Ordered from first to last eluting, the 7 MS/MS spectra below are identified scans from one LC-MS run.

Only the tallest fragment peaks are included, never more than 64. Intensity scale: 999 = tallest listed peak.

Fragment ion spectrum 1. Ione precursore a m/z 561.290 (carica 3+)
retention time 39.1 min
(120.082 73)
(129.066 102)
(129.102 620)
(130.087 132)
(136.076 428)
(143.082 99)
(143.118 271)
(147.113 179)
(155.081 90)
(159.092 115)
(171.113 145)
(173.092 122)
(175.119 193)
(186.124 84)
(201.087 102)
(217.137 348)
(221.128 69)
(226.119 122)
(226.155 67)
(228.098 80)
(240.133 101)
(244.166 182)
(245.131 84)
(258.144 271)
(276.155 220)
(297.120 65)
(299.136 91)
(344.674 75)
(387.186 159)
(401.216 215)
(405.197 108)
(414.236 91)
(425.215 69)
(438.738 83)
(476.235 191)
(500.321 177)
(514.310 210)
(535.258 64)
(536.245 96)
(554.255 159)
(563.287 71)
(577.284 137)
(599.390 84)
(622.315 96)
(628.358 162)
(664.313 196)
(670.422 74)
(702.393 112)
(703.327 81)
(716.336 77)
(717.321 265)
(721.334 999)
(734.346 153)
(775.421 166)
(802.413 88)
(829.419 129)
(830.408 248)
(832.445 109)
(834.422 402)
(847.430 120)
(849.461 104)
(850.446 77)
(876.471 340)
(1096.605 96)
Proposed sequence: QANKEYLLGSTAEEK selected as M+1 (90%)
Chemical formula: C72H117N19O27 | From protein: Eukaryotic translation elongation factor 1 epsilon-1 (EEF1E1, O43324) | Species: Homo sapiens
Assigned peaks: y1-18 129.102; y1-17 130.087; imm Y 136.076; internal LG-28 143.118; y1 147.113; internal TA-18 155.081; internal LG 171.113; internal TA 173.092; internal AE 201.087; y2-18 258.144; y2 276.155; b3-17 297.120; y3-18 387.186; y3 405.197; b4-17 425.215; y4 476.235; b5-17 554.255; y5 577.284; y6 664.313; y7-18 703.327; b6-18 716.336; b6-17 717.321; y7 721.334; b6 734.346; b7-18 829.419; b7-17 830.408; y8 834.422; b7 847.430

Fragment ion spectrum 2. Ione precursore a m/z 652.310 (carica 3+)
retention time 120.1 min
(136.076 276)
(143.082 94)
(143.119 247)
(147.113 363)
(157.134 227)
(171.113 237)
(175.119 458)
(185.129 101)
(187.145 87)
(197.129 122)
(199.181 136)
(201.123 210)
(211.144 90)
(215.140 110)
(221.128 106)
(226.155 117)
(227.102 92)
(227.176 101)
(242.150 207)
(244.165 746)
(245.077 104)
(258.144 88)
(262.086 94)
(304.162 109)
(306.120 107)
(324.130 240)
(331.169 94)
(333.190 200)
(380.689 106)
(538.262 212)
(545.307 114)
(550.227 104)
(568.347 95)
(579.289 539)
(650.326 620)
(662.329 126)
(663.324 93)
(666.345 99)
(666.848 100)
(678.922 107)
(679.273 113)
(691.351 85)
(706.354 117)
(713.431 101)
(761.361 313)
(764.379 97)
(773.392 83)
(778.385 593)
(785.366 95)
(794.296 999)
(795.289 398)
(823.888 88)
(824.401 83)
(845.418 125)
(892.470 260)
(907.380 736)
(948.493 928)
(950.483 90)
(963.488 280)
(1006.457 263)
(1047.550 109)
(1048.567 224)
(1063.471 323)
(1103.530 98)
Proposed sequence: HGEPEEDIVGLQAFQER selected as M+1 (90%)
Chemical formula: C84H128N24O30 | From protein: Nuclear pore complex protein Nup155 (NUP155, O75694) | Species: Homo sapiens
Assigned peaks: internal GL-28 143.119; internal GL 171.113; y1 175.119; internal EP 227.102; internal LQ 242.150; internal ED 245.077; y2 304.162; b3-18 306.120; b3 324.130; y6-18^2+ 380.689; b5 550.227; y4 579.289; y5 650.326; b6 679.273; y6-17 761.361; y6 778.385; b7 794.296; b8 907.380; y8 948.493; b9 1006.457; y9 1047.550; b10 1063.471

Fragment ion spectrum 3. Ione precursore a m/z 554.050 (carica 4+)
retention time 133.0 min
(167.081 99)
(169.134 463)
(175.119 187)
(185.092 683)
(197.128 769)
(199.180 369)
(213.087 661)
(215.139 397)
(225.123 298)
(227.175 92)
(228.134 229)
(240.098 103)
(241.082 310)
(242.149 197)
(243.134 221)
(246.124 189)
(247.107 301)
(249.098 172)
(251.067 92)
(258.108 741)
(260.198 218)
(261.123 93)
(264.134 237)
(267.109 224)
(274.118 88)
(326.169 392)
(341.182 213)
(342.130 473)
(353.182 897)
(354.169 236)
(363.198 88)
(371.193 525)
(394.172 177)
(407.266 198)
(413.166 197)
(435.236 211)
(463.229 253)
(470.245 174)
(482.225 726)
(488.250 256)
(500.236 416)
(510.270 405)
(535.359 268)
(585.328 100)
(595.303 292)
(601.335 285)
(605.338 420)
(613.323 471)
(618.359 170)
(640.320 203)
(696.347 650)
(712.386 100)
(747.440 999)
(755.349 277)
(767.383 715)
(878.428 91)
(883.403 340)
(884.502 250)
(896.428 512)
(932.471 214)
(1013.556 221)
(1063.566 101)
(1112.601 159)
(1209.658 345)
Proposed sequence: ELQELVQYPVEHPDKFLK selected as M+1 (90%)
Chemical formula: C103H158N24O30 | From protein: Transitional endoplasmic reticulum ATPase (VCP, P55072) | Species: Homo sapiens
Assigned peaks: a2 215.139; b2-18 225.123; b2 243.134; y2 260.198; internal PVE 326.169; internal PDK 341.182; b3-18 353.182; b3-17 354.169; b3 371.193; y3 407.266; internal PVEH 463.229; b4-18 482.225; internal VQYP 488.250; b4 500.236; y4 535.359; a5 585.328; b5-18 595.303; internal PDKFL 601.335; y10^2+ 605.338; b5 613.323; b6 712.386; y6 747.440; y7 884.502; y8 1013.556; y9 1112.601; y10 1209.658

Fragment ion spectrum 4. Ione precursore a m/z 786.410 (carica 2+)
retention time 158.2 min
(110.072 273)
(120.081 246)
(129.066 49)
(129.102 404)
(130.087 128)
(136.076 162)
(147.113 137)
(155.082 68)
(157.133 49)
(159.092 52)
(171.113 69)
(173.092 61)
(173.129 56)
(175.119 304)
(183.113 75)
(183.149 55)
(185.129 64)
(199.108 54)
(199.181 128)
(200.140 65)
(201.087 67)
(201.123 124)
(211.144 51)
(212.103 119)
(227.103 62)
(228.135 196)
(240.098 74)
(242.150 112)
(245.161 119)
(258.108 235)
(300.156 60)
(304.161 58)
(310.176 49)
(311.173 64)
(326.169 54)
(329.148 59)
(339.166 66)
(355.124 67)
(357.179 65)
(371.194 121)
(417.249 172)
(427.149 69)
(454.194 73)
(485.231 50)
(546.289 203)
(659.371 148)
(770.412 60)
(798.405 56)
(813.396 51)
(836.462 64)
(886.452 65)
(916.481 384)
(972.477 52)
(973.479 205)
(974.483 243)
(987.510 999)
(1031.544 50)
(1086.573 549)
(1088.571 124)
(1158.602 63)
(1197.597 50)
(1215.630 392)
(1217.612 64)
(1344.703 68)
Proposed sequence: GGLQEVAEQLELER selected as M+1 (90%)
Chemical formula: C66H111N19O25 | From protein: CCR4-NOT transcription complex subunit 7 (CNOT7, Q9UIV1) | Species: Homo sapiens
Assigned peaks: internal GL 171.113; internal AE-28 173.092; y1 175.119; a3 200.140; internal AE 201.087; b3 228.135; internal QE-18 240.098; internal LQ 242.150; internal QE 258.108; internal EVA 300.156; y2 304.161; internal AEQ 329.148; b4-17 339.166; internal QEV 357.179; internal LQE 371.194; y3 417.249; b5 485.231; y4 546.289; y5 659.371; y6-17 770.412; y7 916.481; y8 987.510; y9 1086.573; y10-18 1197.597; y10 1215.630

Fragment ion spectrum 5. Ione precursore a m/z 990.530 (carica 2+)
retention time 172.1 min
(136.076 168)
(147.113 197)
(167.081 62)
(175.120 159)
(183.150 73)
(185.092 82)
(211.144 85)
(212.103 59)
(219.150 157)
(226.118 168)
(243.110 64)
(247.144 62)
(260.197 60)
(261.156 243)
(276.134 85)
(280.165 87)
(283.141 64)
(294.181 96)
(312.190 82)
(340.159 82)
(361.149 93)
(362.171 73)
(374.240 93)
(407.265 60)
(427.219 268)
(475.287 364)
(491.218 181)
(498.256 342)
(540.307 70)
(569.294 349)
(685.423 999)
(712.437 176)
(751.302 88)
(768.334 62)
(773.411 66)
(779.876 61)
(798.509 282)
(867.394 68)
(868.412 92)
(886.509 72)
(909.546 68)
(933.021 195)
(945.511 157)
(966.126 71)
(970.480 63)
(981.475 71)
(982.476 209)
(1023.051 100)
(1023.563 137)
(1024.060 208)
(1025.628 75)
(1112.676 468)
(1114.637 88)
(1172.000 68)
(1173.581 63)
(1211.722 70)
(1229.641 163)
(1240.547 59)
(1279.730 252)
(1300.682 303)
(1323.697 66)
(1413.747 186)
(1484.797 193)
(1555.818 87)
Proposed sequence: YGGTFQNVSVQLPITLNK selected as M+1 (90%)
Chemical formula: C90H143N23O27 | From protein: AP-2 complex subunit alpha-2 (AP2A2, O94973) | Species: Homo sapiens
Assigned peaks: imm Y 136.076; y1 147.113; y2 261.156; internal PIT-18 294.181; internal PIT 312.190; b4-18 361.149; y3 374.240; y4 475.287; y6 685.423; b7-17 751.302; b7 768.334; y7 798.509; b8 867.394; y8-17 909.546; y9 1025.628; y10 1112.676; y11 1211.722

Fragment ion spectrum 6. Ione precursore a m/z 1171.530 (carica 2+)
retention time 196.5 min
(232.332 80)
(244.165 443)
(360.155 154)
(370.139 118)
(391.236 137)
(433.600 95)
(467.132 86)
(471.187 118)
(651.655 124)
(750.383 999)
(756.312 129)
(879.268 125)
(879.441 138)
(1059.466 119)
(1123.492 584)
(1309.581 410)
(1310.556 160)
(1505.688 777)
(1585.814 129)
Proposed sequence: TSQGNSFNPVWDEEPFDFPK selected as M+1 (90%)
Chemical formula: C107H145N25O35 | From protein: 1-phosphatidylinositol 4,5-bisphosphate phosphodiesterase beta-3 (PLCB3, Q01970) | Species: Homo sapiens
Assigned peaks: y2 244.165; internal PFD 360.155; y3 391.236; b5-17 471.187; y6 750.383; y7 879.441; y9 1123.492; y10 1309.581; y12 1505.688

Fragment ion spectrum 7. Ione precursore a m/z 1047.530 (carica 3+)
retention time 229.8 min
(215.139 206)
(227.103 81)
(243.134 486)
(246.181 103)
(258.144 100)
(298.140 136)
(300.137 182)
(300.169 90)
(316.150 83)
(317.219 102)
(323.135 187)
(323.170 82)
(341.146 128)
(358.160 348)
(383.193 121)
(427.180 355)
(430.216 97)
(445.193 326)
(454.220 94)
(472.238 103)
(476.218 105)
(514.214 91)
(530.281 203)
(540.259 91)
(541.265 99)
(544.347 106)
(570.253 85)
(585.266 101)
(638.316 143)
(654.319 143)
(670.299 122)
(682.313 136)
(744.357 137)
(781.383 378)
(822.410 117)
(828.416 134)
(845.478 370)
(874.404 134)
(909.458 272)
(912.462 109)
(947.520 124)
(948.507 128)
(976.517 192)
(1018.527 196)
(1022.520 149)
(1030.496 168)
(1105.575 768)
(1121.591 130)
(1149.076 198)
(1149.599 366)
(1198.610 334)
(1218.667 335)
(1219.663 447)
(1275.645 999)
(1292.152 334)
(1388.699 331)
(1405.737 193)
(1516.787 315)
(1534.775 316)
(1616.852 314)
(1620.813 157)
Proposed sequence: LEDSLWVSLTDQHVQLPMAMTAENLAVK selected as M+1 (85%) / something unlisted (15%)
Chemical formula: C138H223N35O44S2 | From protein: 3-ketoacyl-CoA thiolase, mitochondrial (ACAA2, P42765) | Species: Homo sapiens
Assigned peaks: a2 215.139; b2 243.134; y2 246.181; internal DSL-18 298.140; internal PMA 300.137; internal LW 300.169; internal DSL 316.150; y3 317.219; b3 358.160; b4-18 427.180; b4 445.193; b5-18 540.259; b5-18 isotope 541.265; y5 544.347; y12^2+ 638.316; b6 744.357; y8 845.478; b8-18 912.462; y9 976.517; y20^2+ 1105.575; y21^2+ 1149.076; y22^2+ 1198.610; y12 1275.645; y14 1516.787

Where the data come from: Material from Homo sapiens was analysed. Sample conditions: material: colon mucosa biopsy (sigmoid); clinical group: healthy control; method: nanoLC C18, Q Exactive Plus, positive DDA, label-free. Protease: trypsin. Acquired with HCD fragmentation.